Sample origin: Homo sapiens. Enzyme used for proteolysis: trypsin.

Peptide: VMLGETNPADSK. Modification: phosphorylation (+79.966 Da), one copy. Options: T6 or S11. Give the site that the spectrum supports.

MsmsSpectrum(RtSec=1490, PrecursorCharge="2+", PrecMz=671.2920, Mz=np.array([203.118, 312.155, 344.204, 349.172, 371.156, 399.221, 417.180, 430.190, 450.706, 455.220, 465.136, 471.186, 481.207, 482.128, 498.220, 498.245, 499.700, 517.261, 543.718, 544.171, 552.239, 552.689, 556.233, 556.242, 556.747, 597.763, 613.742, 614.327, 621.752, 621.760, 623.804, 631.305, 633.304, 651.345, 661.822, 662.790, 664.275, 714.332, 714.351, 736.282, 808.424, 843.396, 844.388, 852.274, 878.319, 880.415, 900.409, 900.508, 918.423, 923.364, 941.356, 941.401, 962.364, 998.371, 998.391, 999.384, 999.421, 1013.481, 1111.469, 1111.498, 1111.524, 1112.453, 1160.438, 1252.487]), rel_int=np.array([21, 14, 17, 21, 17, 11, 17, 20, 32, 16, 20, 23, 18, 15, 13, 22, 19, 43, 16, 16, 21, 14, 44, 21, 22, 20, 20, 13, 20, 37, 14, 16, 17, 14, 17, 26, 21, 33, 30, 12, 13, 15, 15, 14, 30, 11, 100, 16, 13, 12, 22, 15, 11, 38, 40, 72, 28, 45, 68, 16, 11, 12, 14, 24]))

Checked against y3 at 349.172 and y5 at 517.261: T6 fits, no fit for S11. The modification is on T6: VMLGET[+79.9663]NPADSK.

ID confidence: confident
Assigned peaks:
ion	m/z
a2	203.118
b3	344.204
y3	349.172
int. PADS	371.156
y9-98(2+)	450.706
y8(2+)	471.186
int. GET[+79.9663]N	482.128
y9(2+)	499.700
y5	517.261
y10(2+)	556.233
y11(2+)	621.760
y6	631.305
prec-17(2+)	662.790
y7-98	714.351
y8-98	843.396
y9-98	900.409
y8-18	923.364
y8	941.356
y9	998.391
y10-98	1013.481
y10	1111.469